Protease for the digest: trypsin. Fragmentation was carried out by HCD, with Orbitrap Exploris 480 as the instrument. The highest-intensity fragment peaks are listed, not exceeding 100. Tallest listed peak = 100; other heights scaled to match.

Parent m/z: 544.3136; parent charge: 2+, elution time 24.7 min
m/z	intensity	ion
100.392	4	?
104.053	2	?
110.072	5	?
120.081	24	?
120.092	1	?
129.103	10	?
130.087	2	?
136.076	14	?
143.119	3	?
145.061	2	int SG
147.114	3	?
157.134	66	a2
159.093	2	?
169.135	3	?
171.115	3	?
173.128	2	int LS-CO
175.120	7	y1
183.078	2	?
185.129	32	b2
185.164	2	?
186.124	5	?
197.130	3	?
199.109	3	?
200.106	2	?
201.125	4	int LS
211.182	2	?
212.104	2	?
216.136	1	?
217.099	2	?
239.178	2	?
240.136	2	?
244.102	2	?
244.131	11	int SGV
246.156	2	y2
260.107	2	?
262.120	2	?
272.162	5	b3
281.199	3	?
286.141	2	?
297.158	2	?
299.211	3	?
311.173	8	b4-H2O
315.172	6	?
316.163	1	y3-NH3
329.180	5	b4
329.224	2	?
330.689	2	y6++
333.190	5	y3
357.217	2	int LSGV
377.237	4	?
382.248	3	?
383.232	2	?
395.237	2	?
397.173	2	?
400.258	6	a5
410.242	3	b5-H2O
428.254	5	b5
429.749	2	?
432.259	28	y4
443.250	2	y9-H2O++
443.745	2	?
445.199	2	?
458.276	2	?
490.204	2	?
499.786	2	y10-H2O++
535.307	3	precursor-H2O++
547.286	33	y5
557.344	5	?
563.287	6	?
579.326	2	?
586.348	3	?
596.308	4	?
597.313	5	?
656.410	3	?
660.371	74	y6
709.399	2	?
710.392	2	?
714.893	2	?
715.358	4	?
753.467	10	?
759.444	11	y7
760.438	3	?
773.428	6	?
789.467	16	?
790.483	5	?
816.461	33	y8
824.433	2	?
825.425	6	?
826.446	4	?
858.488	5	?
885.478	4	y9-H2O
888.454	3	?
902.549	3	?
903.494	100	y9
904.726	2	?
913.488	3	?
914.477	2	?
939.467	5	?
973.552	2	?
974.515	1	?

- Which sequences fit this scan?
  ALSGVIDVSAR
Est. probability: 0.99
Competing matches: none

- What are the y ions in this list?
  y1, y2, y3, y4, y5, y6, y7, y8 and y9.

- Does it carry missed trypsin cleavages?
  No.

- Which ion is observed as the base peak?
  The peak at m/z 903.494 comes from y9, that is, the last 9 residues (SGVIDVSAR), charge 1+.

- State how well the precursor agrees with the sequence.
  Against the calculated m/z of 544.3089, the error is +8.6 ppm.